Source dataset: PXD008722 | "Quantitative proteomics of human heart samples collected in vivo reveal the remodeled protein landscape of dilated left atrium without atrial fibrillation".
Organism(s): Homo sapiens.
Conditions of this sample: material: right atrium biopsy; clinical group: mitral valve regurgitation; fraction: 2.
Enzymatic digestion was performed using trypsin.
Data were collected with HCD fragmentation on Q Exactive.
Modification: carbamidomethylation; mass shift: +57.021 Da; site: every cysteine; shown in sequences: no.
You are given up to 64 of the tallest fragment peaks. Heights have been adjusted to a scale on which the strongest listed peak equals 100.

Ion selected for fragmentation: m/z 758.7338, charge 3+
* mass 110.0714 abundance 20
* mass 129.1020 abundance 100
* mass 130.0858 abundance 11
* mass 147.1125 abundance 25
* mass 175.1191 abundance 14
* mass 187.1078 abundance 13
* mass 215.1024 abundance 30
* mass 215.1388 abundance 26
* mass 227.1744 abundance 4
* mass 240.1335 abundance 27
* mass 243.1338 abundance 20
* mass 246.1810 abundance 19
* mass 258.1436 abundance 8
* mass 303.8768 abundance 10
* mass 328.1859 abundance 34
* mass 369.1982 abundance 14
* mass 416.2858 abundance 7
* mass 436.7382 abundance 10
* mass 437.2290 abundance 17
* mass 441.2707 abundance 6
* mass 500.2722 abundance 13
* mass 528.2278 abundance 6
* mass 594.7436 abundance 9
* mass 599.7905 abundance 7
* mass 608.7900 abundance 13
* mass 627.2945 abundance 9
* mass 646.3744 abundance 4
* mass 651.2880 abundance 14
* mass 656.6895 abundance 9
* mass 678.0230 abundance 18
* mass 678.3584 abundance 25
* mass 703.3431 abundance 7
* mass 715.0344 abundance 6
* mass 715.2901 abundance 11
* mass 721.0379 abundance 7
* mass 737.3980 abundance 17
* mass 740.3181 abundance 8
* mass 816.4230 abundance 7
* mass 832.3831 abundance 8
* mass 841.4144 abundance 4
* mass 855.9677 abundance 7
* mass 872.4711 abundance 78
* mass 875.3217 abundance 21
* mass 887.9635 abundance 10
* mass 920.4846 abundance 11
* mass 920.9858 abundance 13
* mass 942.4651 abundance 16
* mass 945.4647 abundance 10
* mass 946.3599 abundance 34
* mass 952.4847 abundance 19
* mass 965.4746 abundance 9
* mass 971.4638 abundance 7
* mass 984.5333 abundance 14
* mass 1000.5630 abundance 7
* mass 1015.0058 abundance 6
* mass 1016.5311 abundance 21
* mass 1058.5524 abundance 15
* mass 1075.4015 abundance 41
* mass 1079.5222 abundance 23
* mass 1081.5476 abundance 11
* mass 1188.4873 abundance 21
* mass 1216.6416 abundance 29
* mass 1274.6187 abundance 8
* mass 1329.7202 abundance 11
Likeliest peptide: IEKEGM(ox)QLISEKPETEAVVK
Estimated confidence: almost certain
Also possible: none found
Mods: oxidation on M6
Chemical formula: C98H168N24O35S
Monoisotopic mass: 2273.1825 Da
Precursor mass error: -1.3 ppm
Cleavages seen: 14 of 19
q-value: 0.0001
Protein: Spectrin beta chain, non-erythrocytic 1 (SPTBN1, Q01082)
Organism: Homo sapiens
Measured neutral mass: 2273.180 Da
Order taken from the database: G5-Q7, S10-E11, P13-E14, T15-E16
Fragment assignments:
129.1020 → y1-18
872.4711 → y8
1216.6416 → y11
215.1388 → a2
147.1125 → y1
678.3584 → y18^3 iso1
1016.5311 → y18^2
243.1338 → b2
952.4847 → y17^2
246.1810 → y2
678.0230 → y18^3
737.3980 → precursor-64^3
1058.5524 → b9
984.5333 → y18-64^2
500.2722 → b4
920.9858 → y17-64^2 iso1
130.0858 → y1-17
1329.7202 → y12
920.4846 → y17-64^2
436.7382 → y8^2
887.9635 → y16^2
945.4647 → b8
627.2945 → internal-PETEAV
965.4746 → b17^2
832.3831 → b7
1274.6187 → b11
416.2858 → y4
1000.5630 → y9
721.0379 → y19^3
855.9677 → y16-64^2
1015.0058 → b18^2
528.2278 → internal-PETEA
646.3744 → y6